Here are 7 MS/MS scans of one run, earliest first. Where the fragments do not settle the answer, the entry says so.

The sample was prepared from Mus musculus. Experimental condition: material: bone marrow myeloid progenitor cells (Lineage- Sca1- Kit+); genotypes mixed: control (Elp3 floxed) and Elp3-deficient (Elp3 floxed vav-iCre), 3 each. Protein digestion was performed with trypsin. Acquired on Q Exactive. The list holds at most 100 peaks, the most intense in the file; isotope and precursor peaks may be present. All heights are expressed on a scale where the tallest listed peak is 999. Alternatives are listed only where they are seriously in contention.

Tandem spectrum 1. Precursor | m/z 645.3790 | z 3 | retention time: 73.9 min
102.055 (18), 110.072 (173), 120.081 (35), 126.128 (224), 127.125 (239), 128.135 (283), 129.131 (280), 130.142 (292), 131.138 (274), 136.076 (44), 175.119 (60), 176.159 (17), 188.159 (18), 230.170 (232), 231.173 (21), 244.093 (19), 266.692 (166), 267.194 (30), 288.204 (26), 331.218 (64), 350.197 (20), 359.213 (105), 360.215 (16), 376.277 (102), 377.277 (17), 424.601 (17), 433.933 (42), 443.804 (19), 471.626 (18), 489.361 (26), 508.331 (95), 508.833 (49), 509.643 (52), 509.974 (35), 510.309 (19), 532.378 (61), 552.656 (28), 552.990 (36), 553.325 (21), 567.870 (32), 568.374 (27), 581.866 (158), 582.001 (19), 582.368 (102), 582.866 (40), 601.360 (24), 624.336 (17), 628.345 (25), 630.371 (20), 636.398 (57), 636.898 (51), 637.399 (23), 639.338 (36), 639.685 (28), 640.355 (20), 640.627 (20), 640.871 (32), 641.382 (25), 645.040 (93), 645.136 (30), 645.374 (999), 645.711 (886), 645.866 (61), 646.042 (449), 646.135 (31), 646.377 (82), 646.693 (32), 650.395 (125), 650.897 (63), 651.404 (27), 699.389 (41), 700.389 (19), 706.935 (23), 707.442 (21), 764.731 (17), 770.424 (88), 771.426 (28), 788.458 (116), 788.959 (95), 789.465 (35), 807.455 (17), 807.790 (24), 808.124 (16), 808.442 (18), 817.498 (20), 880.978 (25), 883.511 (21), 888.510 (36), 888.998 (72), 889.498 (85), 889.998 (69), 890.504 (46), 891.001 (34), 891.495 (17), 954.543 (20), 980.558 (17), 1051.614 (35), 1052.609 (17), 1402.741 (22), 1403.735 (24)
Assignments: y1 = 175.119; y2 = 532.378; y2++ = 266.692; y5 = 817.498; y7 = 1051.614; y13++ = 788.458; b1 = 359.213; b4 = 628.345; b5 = 699.389; b6 = 770.424; b7 = 883.511; b8 = 954.543; b12 = 1402.741; y3-NH3 = 630.371; a1 = 331.218; parent+++ = 645.374; immonium E = 102.055; immonium Y = 136.076; whole tag = 230.170; tag reporter = 126.128; tag reporter = 127.125; tag reporter = 128.135; tag reporter = 129.131; tag reporter = 130.142; tag reporter = 131.138; whole tag iso1 = 231.173; y2++ iso1 = 267.194; b1 iso1 = 360.215; parent+++ iso1 = 645.711; parent+++ iso2 = 646.042; parent+++ iso3 = 646.377; b5 iso1 = 700.389; b6 iso1 = 771.426; y13++ iso1 = 788.959; y13++ iso2 = 789.465; y7 iso1 = 1052.609; b12 iso1 = 1403.735
Candidates, best first:
- (+229.16)-EPTAAAIAYGLDK(+229.16)R | 0.90
PTMs: a TMT 6/10/11-plex tag on the N-terminus and a TMT 6/10/11-plex tag on K13 | Precursor mass error: +5.8 ppm | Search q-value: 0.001 | Residues whose order the peaks leave open: P2-A4, G10-D12

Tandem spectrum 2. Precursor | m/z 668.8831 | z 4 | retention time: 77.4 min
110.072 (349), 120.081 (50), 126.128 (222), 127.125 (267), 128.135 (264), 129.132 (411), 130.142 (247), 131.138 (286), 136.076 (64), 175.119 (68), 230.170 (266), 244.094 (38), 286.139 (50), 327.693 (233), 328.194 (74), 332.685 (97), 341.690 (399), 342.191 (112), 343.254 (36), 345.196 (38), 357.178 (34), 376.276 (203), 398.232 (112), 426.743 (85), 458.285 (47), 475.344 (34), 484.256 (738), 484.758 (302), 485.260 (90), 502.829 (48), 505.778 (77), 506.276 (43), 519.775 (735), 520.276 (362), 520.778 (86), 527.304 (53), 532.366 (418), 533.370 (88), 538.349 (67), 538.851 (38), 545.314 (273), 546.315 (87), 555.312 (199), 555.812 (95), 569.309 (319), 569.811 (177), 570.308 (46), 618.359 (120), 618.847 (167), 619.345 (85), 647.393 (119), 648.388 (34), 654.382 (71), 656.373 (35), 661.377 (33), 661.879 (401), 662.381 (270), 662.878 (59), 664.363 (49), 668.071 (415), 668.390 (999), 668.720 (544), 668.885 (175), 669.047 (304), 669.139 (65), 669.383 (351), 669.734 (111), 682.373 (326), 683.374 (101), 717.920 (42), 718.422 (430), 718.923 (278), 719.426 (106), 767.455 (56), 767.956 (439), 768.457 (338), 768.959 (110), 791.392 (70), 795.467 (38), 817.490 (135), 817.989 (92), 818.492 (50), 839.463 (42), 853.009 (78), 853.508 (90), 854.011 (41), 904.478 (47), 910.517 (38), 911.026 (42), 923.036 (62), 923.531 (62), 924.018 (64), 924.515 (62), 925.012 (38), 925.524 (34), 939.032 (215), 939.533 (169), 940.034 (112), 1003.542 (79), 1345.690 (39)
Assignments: y1 = 376.276; y2 = 475.344; y3 = 532.366; y4 = 647.393; y5++ = 502.829; y6++ = 538.349; y7++ = 618.359; y8++ = 661.879; y9++ = 718.422; y10++ = 767.956; y11++ = 817.490; y12++ = 853.009; y13++ = 910.517; y14++ = 939.032; b1 = 345.196; b2 = 458.285; b3 = 545.314; b4 = 682.373; b4++ = 341.690; b5++ = 398.232; b6++ = 426.743; b7++ = 484.256; b8++ = 519.775; b9++ = 569.309; b10++ = 618.847; b3-H2O = 527.304; b4-H2O++ = 332.685; a4 = 654.382; internal-GDA = 244.094; internal-IGD = 286.139; internal-IGDA = 357.178; immonium H = 110.072; whole tag = 230.170; tag reporter = 126.128; tag reporter = 127.125; tag reporter = 128.135; tag reporter = 129.132; tag reporter = 130.142; tag reporter = 131.138; b4++ iso1 = 342.191; b7++ iso1 = 484.758; b7++ iso2 = 485.260; b8++ iso1 = 520.276; b8++ iso2 = 520.778; y3 iso1 = 533.370; y6++ iso1 = 538.851; b3 iso1 = 546.315; b9++ iso1 = 569.811; b9++ iso2 = 570.308; b10++ iso1 = 619.345; y8++ iso1 = 662.381; y8++ iso2 = 662.878; b4 iso1 = 683.374; y9++ iso1 = 718.923; y9++ iso2 = 719.426; y10++ iso1 = 768.457; y10++ iso2 = 768.959; y11++ iso1 = 817.989; y11++ iso2 = 818.492; y12++ iso1 = 853.508; y12++ iso2 = 854.011; y13++ iso1 = 911.026; y14++ iso1 = 939.533; y14++ iso2 = 940.034
Candidates, best first:
- (+229.16)-DLSHIGDAVVISC(+57.02)AK(+229.16)N(+0.98)GVK(+229.16) isolated at M+1 | 0.90
PTMs: a TMT 6/10/11-plex tag on the N-terminus, carbamidomethylation on C13, a TMT 6/10/11-plex tag on K15, deamidation on N16 and a TMT 6/10/11-plex tag on K19 | Residues whose order the peaks leave open: none

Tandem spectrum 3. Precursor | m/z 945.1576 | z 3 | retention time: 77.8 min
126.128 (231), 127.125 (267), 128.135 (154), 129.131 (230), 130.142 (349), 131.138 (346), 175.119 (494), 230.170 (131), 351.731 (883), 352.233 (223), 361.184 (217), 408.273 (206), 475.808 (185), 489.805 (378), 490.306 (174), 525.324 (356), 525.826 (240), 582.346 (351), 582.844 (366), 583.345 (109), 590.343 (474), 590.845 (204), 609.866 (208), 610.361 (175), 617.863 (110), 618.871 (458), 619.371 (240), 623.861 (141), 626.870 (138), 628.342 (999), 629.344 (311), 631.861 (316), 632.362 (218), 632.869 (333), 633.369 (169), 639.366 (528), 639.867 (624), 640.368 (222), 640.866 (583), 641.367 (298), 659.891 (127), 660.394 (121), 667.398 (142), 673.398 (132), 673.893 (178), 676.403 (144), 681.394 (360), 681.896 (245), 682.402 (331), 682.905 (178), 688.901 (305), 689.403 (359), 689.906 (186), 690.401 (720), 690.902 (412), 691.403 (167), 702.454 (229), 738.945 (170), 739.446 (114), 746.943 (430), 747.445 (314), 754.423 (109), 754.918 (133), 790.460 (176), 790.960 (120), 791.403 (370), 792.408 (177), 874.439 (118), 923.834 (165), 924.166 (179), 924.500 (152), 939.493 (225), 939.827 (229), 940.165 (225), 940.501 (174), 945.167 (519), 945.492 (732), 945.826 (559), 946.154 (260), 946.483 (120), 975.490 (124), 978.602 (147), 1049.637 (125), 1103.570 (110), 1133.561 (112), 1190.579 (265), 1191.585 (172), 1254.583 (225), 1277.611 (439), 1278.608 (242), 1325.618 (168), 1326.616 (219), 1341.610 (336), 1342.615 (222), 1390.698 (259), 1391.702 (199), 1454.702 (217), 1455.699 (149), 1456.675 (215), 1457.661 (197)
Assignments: y1 = 175.119; y3 = 361.184; y6 = 628.342; y7 = 791.403; y13 = 1325.618; b2 = 702.454; b2++ = 351.731; b3++ = 408.273; b4 = 978.602; b4++ = 489.805; b5 = 1049.637; b5++ = 525.324; b6++ = 582.346; b7++ = 639.366; b8++ = 688.901; b9++ = 754.423; whole tag = 230.170; tag reporter = 126.128; tag reporter = 127.125; tag reporter = 128.135; tag reporter = 129.131; tag reporter = 130.142; tag reporter = 131.138; b2++ iso1 = 352.233; b4++ iso1 = 490.306; b5++ iso1 = 525.826; b6++ iso1 = 582.844; b6++ iso2 = 583.345; y6 iso1 = 629.344; b7++ iso1 = 639.867; b7++ iso2 = 640.368; b8++ iso1 = 689.403; b8++ iso2 = 689.906; b9++ iso1 = 754.918; y7 iso1 = 792.408; y13 iso1 = 1326.616
Candidates, best first:
- (+229.16)-K(+229.16)DLYANNVMSGGTTMYPGIADR isolated at M+1 | 0.90
PTMs: a TMT 6/10/11-plex tag on the N-terminus and a TMT 6/10/11-plex tag on K1 | Residues whose order the peaks leave open: K1-D2, S10-M15, P17-I19, A20-D21

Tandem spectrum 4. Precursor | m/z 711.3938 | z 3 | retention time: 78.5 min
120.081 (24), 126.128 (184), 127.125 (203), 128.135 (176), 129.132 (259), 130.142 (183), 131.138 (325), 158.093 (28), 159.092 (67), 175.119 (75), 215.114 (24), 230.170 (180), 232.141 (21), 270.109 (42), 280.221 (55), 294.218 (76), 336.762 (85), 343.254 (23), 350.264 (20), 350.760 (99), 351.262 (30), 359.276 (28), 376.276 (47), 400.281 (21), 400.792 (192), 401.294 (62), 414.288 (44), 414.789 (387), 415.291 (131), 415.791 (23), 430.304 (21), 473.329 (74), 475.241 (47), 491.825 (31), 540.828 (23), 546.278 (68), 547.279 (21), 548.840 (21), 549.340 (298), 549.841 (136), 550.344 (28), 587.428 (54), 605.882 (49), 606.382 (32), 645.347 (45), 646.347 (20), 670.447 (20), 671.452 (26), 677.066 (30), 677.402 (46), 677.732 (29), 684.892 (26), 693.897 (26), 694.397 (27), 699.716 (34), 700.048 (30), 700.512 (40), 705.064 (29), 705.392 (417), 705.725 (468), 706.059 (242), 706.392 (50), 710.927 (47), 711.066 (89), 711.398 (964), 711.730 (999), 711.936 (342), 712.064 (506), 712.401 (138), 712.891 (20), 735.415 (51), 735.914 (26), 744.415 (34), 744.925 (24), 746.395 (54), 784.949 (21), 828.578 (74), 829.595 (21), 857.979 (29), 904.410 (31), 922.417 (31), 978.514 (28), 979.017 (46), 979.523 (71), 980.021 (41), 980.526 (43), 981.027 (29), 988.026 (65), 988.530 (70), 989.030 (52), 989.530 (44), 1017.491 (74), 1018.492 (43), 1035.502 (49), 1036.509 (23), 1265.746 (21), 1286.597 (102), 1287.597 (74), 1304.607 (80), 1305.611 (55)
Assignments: none made
Candidates, best first: no peptide assigned

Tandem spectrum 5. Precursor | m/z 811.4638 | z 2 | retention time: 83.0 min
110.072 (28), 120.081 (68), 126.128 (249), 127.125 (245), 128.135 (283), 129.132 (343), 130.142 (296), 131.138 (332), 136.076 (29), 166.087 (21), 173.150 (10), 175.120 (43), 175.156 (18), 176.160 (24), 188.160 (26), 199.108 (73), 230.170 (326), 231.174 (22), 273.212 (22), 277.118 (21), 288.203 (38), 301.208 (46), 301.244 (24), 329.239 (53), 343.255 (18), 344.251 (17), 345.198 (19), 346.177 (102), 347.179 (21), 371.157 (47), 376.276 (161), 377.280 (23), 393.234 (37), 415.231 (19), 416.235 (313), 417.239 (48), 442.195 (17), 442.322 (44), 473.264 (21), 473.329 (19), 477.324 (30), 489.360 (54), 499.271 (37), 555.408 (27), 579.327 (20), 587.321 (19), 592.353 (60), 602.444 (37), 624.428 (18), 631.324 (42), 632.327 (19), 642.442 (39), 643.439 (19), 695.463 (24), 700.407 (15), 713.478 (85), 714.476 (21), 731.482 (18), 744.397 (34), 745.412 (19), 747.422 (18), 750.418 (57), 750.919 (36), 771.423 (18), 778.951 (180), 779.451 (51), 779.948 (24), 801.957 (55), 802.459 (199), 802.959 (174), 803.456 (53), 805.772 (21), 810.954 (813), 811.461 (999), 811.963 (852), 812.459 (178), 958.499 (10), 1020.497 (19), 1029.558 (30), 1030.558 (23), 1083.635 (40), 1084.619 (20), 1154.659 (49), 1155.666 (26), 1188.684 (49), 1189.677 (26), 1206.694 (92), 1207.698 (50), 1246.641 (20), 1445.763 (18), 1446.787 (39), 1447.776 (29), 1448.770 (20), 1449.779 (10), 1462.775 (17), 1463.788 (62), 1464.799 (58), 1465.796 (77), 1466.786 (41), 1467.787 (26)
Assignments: y1 = 376.276; y2 = 489.360; y3 = 602.444; y4 = 731.482; y8 = 1206.694; b1 = 301.208; b2 = 416.235; y4-H2O = 713.478; y8-H2O = 1188.684; a1 = 273.212; parent-H2O++ = 802.459; parent++ = 811.461; immonium F = 120.081; whole tag = 230.170; tag reporter = 126.128; tag reporter = 127.125; tag reporter = 128.135; tag reporter = 129.132; tag reporter = 130.142; tag reporter = 131.138; whole tag iso1 = 231.174; y1 iso1 = 377.280; b2 iso1 = 417.239; y4-H2O iso1 = 714.476; parent-H2O++ iso1 = 802.959; parent-H2O++ iso2 = 803.456; parent++ iso1 = 811.963; parent++ iso2 = 812.459; y8 iso1 = 1207.698
Candidates, best first:
- (+229.16)-ADP(+15.99)SQFELLK(+229.16) | 0.70

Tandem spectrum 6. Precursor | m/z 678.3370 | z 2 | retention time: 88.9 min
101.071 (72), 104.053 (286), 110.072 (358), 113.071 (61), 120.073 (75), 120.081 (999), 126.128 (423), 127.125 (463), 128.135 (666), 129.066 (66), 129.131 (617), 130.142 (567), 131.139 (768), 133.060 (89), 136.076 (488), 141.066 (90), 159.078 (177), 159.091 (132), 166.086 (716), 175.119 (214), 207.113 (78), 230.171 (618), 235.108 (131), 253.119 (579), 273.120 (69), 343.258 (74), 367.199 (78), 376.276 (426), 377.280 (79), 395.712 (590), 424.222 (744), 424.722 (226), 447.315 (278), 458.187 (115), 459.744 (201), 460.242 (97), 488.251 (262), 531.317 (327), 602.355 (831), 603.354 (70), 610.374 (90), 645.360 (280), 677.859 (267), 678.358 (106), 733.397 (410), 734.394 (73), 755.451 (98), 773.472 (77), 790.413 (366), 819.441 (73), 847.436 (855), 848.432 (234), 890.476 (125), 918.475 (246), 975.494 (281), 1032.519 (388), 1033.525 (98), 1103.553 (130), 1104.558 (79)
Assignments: y1 = 166.086; y2 = 253.119; b3 = 531.317; b4 = 602.355; b5 = 733.397; b6 = 790.413; b7 = 847.436; b8 = 918.475; b9 = 975.494; b10 = 1032.519; b11 = 1103.553; y2-H2O = 235.108; a7 = 819.441; a8 = 890.476; internal-GA-CO = 101.071; internal-GA = 129.066; internal-AS-H2O = 141.066; internal-AS = 159.078; internal-GGAS = 273.120; immonium M = 104.053; immonium F = 120.081; whole tag = 230.171; tag reporter = 126.128; tag reporter = 127.125; tag reporter = 128.135; tag reporter = 129.131; tag reporter = 130.142; tag reporter = 131.139; b4 iso1 = 603.354; b5 iso1 = 734.394; b10 iso1 = 1033.525; b11 iso1 = 1104.558
Candidates, best first:
- (+229.16)-MGLAMGGAGGASF | 0.99
PTMs: a TMT 6/10/11-plex tag on the N-terminus | Precursor mass error: +1.3 ppm | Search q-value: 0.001 | Residues whose order the peaks leave open: M1-L3

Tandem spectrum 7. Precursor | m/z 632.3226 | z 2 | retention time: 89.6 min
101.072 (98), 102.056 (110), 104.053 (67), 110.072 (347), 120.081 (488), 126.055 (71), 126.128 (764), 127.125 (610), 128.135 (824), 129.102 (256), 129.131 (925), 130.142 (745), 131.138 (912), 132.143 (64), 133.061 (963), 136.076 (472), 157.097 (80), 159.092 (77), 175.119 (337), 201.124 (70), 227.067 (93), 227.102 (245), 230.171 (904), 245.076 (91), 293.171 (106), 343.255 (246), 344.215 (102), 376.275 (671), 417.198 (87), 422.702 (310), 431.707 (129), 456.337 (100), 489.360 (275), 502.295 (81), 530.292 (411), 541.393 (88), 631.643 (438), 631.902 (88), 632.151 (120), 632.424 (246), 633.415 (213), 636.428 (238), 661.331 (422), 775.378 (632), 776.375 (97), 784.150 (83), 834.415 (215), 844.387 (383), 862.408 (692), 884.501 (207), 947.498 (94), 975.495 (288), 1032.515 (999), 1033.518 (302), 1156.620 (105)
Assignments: y1 = 133.061; b1 = 344.215; b2 = 530.292; b3 = 661.331; b4 = 775.378; b5 = 862.408; b6 = 975.495; b7 = 1032.515; a2 = 502.295; a5 = 834.415; a6 = 947.498; internal-GV-CO = 129.102; internal-GV = 157.097; internal-SL = 201.124; immonium M = 104.053; immonium W = 159.092; whole tag = 230.171; tag reporter = 126.128; tag reporter = 127.125; tag reporter = 128.135; tag reporter = 129.131; tag reporter = 130.142; tag reporter = 131.138; tag reporter iso1 = 132.143; b4 iso1 = 776.375; b7 iso1 = 1033.518
Candidates, best first:
- (+229.16)-NWMNSLGVN | 0.99
PTMs: a TMT 6/10/11-plex tag on the N-terminus | Precursor mass error: +2.1 ppm | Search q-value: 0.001 | Residues whose order the peaks leave open: none